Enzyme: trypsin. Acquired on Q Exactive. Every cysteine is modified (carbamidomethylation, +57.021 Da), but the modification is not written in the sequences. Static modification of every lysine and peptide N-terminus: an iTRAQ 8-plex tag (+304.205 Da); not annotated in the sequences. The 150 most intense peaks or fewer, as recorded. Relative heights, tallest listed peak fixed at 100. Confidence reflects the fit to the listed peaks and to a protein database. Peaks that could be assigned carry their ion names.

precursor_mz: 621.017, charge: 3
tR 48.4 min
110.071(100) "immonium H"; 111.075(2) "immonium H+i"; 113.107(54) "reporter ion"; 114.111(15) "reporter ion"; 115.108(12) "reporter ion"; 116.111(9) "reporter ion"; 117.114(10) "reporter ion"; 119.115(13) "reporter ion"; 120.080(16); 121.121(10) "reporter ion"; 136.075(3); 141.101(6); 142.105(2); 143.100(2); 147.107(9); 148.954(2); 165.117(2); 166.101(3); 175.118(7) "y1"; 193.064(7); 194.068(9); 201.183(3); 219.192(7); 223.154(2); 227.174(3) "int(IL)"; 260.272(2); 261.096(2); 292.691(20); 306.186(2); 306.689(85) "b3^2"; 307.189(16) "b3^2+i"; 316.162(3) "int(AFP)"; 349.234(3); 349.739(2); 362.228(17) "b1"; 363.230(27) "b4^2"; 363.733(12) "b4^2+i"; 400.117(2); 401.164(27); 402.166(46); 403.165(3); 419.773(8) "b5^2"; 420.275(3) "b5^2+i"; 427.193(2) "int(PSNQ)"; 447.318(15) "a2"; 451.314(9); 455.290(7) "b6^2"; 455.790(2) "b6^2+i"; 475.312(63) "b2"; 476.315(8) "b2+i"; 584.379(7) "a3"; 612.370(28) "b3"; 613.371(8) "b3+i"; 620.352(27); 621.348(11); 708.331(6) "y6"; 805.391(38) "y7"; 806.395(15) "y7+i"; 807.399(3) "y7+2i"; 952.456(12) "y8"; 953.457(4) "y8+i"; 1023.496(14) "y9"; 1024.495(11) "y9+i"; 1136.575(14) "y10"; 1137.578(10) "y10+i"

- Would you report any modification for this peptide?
  No, none to report.

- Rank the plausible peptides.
  GLHILAFPSNQFGR
Confidence in the match: 0.99

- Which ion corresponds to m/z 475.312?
  At m/z 475.312: b2, corresponding to the first 2 residues (GL), charge 1+.